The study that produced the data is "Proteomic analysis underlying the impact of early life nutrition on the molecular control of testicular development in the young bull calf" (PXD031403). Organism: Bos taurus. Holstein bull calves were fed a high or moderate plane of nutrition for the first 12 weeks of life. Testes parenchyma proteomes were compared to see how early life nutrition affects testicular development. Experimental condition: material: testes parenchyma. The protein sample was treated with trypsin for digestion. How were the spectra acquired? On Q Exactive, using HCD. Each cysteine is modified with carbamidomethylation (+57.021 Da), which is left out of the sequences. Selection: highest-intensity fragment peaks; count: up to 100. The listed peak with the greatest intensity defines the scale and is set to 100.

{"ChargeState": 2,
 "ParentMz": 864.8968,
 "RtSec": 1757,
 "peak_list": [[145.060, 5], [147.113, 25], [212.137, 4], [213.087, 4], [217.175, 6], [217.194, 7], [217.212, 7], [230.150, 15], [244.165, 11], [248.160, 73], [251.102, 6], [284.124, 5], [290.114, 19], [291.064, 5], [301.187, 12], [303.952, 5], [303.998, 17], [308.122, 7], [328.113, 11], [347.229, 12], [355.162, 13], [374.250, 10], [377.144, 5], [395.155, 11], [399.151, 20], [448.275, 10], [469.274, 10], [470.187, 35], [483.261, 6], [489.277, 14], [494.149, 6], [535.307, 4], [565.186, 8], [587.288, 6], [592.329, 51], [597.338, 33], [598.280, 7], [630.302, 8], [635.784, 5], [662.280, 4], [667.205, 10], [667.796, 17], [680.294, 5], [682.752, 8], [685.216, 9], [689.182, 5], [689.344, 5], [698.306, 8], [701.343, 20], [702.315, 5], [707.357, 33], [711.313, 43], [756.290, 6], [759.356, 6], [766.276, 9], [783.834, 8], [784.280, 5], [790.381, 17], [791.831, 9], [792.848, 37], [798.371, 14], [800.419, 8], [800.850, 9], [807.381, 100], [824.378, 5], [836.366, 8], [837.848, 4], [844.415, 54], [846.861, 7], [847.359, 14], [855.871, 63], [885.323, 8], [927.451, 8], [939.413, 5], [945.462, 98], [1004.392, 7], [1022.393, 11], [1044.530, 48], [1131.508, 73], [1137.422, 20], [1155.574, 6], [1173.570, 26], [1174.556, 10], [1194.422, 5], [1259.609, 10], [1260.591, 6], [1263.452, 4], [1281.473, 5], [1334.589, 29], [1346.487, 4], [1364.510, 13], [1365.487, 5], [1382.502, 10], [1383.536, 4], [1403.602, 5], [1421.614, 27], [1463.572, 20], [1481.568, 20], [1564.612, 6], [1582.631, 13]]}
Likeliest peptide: DPDAAKPEDWDDRAK - 0.99
PTMs: none
Formula: C73H109N21O28
Mass error: +2.3 ppm
Bonds covered: 11 of 14
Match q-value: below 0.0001
Species: Bos taurus
Precursor neutral mass: 1727.779 Da
Peak annotations: y1 147.113; b2 213.087; int PDA 284.124; b3 328.113; int PDAA 355.162; y3 374.250; b4 399.151; b5 470.187; y4 489.277; b6 598.280; y10^2 630.302; y12^2 701.343; y6 790.381; b14^2 791.831; y14-18^2 798.371; y14^2 807.381; b8 824.378; b9 939.413; y9 1131.508; y10 1259.609